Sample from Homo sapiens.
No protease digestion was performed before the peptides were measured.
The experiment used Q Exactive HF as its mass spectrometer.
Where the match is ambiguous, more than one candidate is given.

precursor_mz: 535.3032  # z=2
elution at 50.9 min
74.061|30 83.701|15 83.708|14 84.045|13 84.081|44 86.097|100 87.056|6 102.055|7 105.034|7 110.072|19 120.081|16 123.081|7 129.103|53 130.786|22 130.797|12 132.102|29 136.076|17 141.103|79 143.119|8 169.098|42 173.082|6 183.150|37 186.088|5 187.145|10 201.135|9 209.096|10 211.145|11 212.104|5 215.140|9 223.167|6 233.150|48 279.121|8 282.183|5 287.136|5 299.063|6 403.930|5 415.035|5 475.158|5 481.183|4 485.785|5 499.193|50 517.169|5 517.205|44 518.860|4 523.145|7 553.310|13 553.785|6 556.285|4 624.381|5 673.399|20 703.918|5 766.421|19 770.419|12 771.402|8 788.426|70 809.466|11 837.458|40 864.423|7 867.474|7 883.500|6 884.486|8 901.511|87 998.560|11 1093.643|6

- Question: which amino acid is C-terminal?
  Leucine or isoleucine (L/I)

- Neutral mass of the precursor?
  1068.592 Da, the result of (m/z minus 1.00728) times 2.

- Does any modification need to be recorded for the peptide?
  No, none to report.

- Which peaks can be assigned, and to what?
  74.06 T immonium | 84.05 Q-NH3 immonium | 86.10 L/I immonium | 132.10 y1 | 141.10 a2 | 169.10 b2 | 183.15 internal-PI-CO | 186.09 internal-GQ | 211.15 internal-PI | 215.14 y2-H2O | 233.15 y2 | 282.18 b3 | 287.14 internal-GQT | 553.31 b5 | 673.40 y6 | 770.42 y7-H2O | 771.40 y7-NH3 | 788.43 y7 | 809.47 a8 | 837.46 b8 | 883.50 y8-H2O | 884.49 y8-NH3 | 901.51 y8 | 998.56 y9

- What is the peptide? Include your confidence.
  APIDRVGQTI
Confidence: 0.99

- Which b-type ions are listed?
  b2, b3, b5 and b8.